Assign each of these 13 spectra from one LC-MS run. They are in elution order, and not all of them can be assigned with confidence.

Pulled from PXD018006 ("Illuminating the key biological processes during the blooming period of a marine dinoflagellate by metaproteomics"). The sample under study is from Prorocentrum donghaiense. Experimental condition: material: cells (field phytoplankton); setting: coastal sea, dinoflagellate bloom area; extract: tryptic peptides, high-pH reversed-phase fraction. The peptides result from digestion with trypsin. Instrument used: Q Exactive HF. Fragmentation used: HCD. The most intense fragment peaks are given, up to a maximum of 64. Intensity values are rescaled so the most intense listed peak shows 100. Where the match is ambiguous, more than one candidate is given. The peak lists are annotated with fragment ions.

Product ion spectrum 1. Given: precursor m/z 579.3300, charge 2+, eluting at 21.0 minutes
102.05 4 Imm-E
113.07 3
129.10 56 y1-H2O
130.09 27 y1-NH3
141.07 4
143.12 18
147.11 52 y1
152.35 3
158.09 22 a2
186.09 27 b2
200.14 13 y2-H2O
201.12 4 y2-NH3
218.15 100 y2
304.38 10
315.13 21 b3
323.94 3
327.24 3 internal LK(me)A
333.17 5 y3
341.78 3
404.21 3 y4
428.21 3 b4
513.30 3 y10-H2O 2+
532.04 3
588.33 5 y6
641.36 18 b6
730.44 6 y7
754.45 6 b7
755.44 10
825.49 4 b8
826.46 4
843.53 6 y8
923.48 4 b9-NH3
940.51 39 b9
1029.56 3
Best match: NAELK(me)AIADAK
Conf.: highly likely, 90%
Not ruled out: nothing close
Share of listed intensity explained: 87%
Stretches of unproven order: N1-A2

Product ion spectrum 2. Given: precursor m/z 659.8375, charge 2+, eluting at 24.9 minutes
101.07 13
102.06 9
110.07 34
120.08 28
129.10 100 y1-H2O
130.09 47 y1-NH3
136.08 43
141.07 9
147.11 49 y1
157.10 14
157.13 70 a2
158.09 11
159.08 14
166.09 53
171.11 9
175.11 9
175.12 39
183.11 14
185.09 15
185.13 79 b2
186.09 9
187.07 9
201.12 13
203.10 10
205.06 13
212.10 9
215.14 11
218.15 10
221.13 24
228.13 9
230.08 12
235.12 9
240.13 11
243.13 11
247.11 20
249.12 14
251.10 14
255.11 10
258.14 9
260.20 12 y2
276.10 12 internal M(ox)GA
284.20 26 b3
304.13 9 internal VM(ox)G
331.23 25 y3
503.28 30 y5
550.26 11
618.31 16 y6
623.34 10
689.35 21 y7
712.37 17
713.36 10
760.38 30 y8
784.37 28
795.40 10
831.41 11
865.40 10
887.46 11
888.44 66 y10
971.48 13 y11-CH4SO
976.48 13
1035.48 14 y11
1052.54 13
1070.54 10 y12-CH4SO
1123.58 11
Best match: AIVM(ox)GAAADGN(deam)ALK
Conf.: almost certain, 98%
Not ruled out: nothing close
Share of listed intensity explained: 48%
Stretches of unproven order: A1-I2, G5-A6, G10-N11

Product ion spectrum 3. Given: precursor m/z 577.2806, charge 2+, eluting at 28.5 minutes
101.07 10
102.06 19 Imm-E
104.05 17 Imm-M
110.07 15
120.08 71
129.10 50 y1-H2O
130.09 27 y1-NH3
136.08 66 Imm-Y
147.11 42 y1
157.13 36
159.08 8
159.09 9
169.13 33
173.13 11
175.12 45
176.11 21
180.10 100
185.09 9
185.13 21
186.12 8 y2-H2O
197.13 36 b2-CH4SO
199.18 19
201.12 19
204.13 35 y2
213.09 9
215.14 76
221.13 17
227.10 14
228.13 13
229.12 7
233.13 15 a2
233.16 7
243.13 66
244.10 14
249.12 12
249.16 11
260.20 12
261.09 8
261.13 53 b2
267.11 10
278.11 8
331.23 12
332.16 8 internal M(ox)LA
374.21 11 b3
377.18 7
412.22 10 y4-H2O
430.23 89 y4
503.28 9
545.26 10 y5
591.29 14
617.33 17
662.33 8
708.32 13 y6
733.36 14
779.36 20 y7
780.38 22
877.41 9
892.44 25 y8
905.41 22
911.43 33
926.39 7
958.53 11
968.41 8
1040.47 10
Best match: IM(ox)LAYDPEGK via the M+1 peak
Conf.: highly likely, 90%
Not ruled out: nothing close
Share of listed intensity explained: 38%
Stretches of unproven order: I1-M2, P7-E8

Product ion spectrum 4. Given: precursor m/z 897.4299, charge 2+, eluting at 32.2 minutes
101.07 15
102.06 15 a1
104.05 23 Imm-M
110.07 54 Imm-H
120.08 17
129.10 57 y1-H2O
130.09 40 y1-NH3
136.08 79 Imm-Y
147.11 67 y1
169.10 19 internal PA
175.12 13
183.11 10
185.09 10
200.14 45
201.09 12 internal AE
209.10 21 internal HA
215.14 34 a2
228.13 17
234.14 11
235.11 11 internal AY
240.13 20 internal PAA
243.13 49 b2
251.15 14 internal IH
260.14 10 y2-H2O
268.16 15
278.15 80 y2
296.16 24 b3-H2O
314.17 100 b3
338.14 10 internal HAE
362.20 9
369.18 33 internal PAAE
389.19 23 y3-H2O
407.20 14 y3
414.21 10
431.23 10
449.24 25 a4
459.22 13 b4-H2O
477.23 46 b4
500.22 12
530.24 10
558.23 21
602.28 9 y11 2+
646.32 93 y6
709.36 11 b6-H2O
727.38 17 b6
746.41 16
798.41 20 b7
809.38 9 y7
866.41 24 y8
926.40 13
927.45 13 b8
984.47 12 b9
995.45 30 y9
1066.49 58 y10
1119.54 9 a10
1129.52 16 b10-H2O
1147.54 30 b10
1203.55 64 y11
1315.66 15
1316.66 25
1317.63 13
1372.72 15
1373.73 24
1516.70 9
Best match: ELAYIHAEGYPAAEMK via the M+1 peak
Conf.: almost certain, 99%
Not ruled out: nothing close
Share of listed intensity explained: 79%
Stretches of unproven order: E1-L2, P11-A13

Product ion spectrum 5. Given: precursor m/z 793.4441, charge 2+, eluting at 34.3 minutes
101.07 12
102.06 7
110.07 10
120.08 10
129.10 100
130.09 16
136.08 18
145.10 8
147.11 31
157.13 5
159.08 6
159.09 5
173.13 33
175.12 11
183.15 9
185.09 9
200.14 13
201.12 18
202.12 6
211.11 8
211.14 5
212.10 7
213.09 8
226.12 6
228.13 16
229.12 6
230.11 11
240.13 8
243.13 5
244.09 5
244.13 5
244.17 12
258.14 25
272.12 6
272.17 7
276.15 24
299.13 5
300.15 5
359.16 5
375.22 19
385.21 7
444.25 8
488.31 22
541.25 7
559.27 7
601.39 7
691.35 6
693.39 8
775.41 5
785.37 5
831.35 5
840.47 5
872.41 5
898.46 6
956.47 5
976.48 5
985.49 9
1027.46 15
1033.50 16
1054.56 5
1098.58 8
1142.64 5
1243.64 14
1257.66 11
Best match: unassigned

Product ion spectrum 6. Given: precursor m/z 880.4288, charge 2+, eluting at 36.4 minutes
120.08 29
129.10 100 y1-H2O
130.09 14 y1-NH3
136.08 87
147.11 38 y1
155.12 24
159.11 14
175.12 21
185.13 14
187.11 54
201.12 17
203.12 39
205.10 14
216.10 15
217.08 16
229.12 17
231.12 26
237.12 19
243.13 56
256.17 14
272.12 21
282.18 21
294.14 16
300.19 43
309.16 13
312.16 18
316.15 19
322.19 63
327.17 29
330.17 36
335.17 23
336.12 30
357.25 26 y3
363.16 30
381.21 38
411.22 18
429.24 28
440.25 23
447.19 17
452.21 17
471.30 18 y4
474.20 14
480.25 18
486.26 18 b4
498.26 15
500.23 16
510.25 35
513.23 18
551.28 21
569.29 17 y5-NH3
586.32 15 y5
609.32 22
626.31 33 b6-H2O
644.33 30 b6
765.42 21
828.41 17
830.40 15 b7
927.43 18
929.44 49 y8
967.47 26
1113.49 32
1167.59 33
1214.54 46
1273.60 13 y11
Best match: KIEDGTWPMDDNPLK via the M+1 peak
Conf.: almost certain, 99%
Not ruled out: nothing close
Share of listed intensity explained: 22%
Stretches of unproven order: K1-D4, G5-T6, P8-D10, P13-L14

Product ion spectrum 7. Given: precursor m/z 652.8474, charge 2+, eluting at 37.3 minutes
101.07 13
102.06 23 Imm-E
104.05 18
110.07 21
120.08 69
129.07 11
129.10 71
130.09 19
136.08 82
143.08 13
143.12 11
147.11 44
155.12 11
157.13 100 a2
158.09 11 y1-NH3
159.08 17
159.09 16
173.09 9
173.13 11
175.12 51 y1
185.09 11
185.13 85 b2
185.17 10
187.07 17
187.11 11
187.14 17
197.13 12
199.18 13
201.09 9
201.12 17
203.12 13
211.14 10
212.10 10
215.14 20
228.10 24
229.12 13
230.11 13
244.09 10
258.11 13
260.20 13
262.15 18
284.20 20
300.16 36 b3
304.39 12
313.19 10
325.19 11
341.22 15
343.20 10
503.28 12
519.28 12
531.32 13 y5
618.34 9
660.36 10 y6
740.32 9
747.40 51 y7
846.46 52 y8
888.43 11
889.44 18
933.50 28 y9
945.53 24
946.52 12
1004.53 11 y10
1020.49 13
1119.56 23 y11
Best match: ALDASVSEATAIR via the M+1 peak
Conf.: almost certain, 99%
Not ruled out: nothing close
Share of listed intensity explained: 35%
Stretches of unproven order: A1-L2, A9-I12

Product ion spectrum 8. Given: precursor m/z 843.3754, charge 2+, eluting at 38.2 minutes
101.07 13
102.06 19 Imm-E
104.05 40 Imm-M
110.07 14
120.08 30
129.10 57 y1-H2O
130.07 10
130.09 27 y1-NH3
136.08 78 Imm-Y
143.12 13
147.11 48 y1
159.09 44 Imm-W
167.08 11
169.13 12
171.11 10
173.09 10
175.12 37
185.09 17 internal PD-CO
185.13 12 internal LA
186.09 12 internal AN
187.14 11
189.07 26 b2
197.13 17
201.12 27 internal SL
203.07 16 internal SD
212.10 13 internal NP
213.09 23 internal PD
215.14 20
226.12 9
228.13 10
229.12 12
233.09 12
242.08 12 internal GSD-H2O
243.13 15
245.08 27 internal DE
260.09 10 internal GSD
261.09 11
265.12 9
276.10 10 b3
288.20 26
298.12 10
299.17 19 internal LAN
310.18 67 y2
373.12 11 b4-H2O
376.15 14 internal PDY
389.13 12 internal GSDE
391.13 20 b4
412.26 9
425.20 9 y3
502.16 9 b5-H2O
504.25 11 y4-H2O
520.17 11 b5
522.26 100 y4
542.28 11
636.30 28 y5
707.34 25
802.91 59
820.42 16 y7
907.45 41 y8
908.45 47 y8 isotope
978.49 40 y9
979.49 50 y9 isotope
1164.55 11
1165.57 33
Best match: MGSDEWASLANPDYK via the M+2 peak
Conf.: almost certain, 99%
Not ruled out: nothing close
Share of listed intensity explained: 69%
Stretches of unproven order: M1-G2, L9-A10

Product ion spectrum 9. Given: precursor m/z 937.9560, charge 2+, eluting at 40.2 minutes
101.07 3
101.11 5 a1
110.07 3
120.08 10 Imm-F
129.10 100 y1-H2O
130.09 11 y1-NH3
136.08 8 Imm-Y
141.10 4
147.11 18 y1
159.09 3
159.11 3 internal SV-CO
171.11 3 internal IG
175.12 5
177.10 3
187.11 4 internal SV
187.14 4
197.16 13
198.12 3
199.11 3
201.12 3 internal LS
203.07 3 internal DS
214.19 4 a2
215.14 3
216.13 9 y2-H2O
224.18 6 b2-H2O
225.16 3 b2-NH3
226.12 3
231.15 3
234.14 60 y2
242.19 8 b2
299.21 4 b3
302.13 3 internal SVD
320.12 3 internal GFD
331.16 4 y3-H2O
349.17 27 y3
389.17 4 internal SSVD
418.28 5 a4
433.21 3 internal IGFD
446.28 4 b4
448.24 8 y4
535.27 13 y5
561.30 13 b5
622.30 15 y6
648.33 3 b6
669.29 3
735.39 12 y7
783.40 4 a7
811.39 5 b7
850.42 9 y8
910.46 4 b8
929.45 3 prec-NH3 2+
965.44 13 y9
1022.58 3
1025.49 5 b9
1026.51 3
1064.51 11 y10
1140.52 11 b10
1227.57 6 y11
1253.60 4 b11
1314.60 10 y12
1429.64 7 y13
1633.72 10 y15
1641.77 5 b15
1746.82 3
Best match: KIGFDSYVDDLSSVDSK
Conf.: more likely than not, 75%
Not ruled out: something else (less likely, 25%)

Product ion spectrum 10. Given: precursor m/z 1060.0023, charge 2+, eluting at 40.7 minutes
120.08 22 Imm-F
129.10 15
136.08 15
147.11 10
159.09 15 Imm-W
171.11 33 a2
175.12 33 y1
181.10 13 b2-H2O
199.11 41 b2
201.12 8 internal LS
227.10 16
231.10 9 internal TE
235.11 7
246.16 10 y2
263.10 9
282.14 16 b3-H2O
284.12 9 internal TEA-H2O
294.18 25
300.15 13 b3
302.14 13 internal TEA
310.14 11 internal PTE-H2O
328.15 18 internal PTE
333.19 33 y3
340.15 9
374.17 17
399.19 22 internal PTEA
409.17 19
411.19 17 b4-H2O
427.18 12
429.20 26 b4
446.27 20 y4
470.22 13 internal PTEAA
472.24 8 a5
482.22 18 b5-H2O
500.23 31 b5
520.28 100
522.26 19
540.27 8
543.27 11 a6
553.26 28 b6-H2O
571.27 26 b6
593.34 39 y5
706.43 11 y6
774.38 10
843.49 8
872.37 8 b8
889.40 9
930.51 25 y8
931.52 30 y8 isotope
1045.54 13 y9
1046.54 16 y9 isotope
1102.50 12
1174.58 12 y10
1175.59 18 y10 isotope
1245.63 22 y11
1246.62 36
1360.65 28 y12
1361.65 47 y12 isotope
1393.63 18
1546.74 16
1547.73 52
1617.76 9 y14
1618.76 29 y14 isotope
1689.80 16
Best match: TPTEAAWDAEDSHIFLSAR via the M+2 peak
Conf.: almost certain, 99%
Not ruled out: nothing close
Share of listed intensity explained: 64%
Stretches of unproven order: T1-P2, S12-H13

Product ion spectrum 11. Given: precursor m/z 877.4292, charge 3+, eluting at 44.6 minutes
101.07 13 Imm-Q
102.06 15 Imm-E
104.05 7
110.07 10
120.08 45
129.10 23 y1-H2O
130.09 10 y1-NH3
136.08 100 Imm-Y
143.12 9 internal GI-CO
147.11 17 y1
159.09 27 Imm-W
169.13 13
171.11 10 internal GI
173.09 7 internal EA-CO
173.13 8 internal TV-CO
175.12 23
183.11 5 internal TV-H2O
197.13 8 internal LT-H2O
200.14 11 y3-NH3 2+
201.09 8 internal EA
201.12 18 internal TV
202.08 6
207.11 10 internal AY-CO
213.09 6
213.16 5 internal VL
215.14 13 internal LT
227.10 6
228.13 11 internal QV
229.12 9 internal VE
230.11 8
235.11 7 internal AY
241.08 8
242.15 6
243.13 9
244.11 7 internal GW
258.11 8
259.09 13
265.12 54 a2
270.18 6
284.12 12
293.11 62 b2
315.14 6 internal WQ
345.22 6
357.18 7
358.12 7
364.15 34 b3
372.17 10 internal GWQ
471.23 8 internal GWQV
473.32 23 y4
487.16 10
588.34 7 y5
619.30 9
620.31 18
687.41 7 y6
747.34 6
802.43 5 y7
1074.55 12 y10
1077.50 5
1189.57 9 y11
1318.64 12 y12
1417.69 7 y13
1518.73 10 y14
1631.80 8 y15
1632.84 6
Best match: YEAYGWQVLTVEDGNTDVDGIRK via the M+2 peak
Conf.: almost certain, 98%
Not ruled out: nothing close
Share of listed intensity explained: 71%
Stretches of unproven order: Y1-E2, Y4-V8, G14-T16, G20-R22

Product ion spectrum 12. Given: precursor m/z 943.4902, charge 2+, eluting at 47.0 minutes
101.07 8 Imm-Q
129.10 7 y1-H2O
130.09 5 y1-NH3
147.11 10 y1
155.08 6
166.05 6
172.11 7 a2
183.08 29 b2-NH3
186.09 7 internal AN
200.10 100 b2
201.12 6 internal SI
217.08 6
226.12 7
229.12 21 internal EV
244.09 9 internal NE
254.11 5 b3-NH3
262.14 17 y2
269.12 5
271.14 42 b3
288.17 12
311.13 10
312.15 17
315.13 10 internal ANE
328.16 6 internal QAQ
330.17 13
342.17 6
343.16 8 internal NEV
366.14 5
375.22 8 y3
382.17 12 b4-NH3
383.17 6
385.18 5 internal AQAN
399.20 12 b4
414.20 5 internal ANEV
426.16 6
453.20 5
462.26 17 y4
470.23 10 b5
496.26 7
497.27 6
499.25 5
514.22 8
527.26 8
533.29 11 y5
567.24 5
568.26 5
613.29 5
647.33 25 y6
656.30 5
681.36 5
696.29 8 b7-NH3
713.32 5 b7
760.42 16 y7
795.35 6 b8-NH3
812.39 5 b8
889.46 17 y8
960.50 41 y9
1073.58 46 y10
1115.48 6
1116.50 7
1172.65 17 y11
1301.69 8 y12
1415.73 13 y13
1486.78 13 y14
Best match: AQAQANEVIAEINASIDK via the M+1 peak
Conf.: almost certain, 99%
Not ruled out: nothing close
Share of listed intensity explained: 76%
Stretches of unproven order: A1-Q2

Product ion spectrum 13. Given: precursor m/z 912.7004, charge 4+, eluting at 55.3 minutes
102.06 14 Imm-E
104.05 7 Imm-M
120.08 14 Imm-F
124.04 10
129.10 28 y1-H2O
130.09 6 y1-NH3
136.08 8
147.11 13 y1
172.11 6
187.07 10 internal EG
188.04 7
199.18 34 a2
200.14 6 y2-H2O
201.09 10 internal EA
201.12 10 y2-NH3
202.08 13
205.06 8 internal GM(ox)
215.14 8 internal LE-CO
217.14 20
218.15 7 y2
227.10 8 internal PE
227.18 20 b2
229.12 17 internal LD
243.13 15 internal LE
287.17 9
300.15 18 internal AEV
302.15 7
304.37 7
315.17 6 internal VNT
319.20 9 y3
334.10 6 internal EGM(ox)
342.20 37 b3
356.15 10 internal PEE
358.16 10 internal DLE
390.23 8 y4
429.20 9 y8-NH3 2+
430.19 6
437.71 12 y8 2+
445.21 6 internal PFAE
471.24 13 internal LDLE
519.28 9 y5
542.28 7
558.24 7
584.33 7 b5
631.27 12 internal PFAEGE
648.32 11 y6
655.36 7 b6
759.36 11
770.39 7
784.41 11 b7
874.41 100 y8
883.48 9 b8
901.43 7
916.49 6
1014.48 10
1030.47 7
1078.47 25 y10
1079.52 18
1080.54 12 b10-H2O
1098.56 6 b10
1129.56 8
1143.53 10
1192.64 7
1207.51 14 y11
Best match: ILDLEAEVNTVVEAAKPFAEGEIEGM(ox)PEEEATAK via the M+2 peak
Conf.: highly likely, 90%
Not ruled out: nothing close
Share of listed intensity explained: 75%
Stretches of unproven order: L4-E5, N9-T10, V11-I23, G25-M26, P27-E28